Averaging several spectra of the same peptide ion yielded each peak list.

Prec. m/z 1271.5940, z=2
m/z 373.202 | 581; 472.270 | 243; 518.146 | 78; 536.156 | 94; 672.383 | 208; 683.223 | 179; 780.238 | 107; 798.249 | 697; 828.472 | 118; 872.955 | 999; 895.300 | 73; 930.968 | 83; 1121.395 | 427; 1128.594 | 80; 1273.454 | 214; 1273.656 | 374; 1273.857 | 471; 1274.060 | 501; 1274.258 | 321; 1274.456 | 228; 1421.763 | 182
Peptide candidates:
1. DDSSMFDPPEPPVNWGVSIVPEK (prob. 0.90)
Modifications: none; Chemical formula: C114H168N26O38S; Theoretical neutral mass: 2541.1734 Da; Matched intensity: 65%; Bonds covered: 10 of 22; Order not fixed by the main ion series: D1-M5, P9-E10, P11-V13, N14-W15, G16-V17, S18-I19, P21-K23
Fragment ions:
| m/z | ion |
|---|---|
| 373.202 | y3 |
| 472.270 | y4 |
| 672.383 | y6 |
| 828.472 | y8 |
| 1128.594 | y10 |
| 1421.763 | y13 |
| 872.955 | y16^2+ |
| 536.156 | b5 |
| 683.223 | b6 |
| 798.249 | b7 |
| 895.300 | b8 |
| 1121.395 | b10 |
| 518.146 | b5-H2O |
| 780.238 | b7-H2O |

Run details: The biological source of the sample is Zea mays. Fragmentation by CID.